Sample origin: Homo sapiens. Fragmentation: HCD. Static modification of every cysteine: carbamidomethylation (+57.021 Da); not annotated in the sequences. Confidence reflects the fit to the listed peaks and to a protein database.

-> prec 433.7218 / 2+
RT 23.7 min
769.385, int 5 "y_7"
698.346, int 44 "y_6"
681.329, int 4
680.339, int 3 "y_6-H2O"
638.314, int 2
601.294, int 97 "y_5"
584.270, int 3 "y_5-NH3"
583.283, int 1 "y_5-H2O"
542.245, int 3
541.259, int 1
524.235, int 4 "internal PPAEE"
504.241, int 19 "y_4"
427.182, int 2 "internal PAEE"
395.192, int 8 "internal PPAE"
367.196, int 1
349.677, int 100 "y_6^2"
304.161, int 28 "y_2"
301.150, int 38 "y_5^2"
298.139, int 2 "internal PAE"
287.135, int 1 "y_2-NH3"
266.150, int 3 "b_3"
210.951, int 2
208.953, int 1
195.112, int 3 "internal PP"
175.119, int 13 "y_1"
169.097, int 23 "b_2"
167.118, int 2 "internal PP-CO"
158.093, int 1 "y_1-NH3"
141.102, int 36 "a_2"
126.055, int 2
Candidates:
#1 PAPPAEER (confident, 99%)
PTMs: none
Elemental formula: C37H59N11O13
Calculated mass: 865.4294 Da
Precursor mass error: -0.4 ppm
Matched intensity: 96%
Protein: Deoxyhypusine hydroxylase (DOHH, Q9BU89)
Location: 149-156
Neutral mass: 865.429 Da
Stretches of unproven order: A5-E6